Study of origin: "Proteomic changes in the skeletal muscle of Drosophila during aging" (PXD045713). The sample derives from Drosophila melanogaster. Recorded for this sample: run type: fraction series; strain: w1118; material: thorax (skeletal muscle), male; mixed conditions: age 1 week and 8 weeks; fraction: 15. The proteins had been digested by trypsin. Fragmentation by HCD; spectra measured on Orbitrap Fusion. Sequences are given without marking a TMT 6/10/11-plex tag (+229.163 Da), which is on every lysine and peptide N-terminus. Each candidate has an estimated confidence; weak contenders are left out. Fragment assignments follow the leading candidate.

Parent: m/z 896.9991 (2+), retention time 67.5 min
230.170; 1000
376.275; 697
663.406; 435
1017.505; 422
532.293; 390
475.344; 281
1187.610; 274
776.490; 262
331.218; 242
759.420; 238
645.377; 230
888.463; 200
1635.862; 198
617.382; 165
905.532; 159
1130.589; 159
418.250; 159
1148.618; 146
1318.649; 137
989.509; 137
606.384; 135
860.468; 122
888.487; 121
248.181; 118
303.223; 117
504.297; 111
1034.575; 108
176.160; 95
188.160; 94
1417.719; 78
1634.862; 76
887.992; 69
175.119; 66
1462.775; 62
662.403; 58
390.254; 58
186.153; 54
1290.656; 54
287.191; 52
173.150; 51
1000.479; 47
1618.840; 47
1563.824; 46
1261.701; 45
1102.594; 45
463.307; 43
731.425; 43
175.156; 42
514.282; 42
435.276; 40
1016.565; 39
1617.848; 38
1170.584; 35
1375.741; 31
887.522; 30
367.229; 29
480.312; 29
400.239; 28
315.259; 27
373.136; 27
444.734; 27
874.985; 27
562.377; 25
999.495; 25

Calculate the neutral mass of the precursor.
The value is 1791.984 Da, the product of (m/z − 1.00728) and 2.

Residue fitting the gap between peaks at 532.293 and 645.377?
Between the peaks lies a gap of 113.084, matching leucine or isoleucine (L/I), for which the residue mass is 113.084.

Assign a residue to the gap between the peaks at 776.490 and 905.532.
The observed gap, 129.042, agrees with the residue mass of glutamate (E), 129.043.

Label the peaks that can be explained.
y1	376.275
y2	475.344
y3	606.384
y4	663.406
y5	776.490
y6	905.532
y7	1034.575
y8	1148.618
y9	1261.701
y10	1375.741
y11	1462.775
b1	331.218
b2	418.250
b3	532.293
b4	645.377
b5	759.420
b6	888.463
b7	1017.505
b8	1130.589
b9	1187.610
b10	1318.649
b11	1417.719
y6-H2O	887.522
y7-H2O	1016.565
b2-H2O	400.239
b3-H2O	514.282
b7-H2O	999.495
b7-NH3	1000.479
b9-NH3	1170.584
a1	303.223
a2	390.254
a3	504.297
a4	617.382
a5	731.425
a6	860.468
a7	989.509
a8	1102.594
a10	1290.656
p-H2O^2	887.992
p-NH3^2	888.487
int. NEE	373.136
cleaved tag	230.170

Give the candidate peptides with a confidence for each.
TSNLNEELGMVK
Match confidence: almost certain